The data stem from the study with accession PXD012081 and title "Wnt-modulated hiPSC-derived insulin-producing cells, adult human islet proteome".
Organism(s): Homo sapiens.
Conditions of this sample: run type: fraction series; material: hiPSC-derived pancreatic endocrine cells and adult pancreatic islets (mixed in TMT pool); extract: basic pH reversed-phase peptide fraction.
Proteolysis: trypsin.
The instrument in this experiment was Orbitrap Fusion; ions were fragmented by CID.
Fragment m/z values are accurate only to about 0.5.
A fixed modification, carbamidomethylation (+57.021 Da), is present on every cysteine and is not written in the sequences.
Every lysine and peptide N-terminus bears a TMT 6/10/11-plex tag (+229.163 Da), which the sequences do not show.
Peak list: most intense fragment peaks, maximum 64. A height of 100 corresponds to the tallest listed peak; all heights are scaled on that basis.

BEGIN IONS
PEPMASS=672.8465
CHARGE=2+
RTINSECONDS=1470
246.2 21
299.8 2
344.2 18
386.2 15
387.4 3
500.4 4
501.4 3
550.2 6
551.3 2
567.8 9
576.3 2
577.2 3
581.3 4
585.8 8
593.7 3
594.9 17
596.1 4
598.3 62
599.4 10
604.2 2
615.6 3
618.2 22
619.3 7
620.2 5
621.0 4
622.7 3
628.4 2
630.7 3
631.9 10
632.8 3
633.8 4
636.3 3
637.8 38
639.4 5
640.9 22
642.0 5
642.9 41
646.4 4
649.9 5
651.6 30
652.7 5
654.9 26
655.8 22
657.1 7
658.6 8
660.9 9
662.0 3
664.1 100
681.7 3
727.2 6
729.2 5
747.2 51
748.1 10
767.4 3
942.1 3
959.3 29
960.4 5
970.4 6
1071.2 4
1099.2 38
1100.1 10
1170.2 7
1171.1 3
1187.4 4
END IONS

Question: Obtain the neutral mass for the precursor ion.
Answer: (m/z − 1.00728) × 2 = 1343.678 Da.

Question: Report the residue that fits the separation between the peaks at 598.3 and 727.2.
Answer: The step is 128.9; glutamate (E) has residue mass 129.0 and matches it.

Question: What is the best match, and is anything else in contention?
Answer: RPDEGWEAR (high)

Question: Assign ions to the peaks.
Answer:
664.1	precursor-H2O++
598.3	b3
747.2	y6
1099.2	b7
959.3	y8
618.2	y5
246.2	y2
386.2	b1
599.4	b3 isotope
1100.1	b7 isotope
748.1	y6 isotope
585.8	b8++
619.3	y5 isotope
970.4	b6
727.2	b4
729.2	y6-H2O
960.4	y8 isotope
581.3	b3-NH3
387.4	b1 isotope
767.4	b5-NH3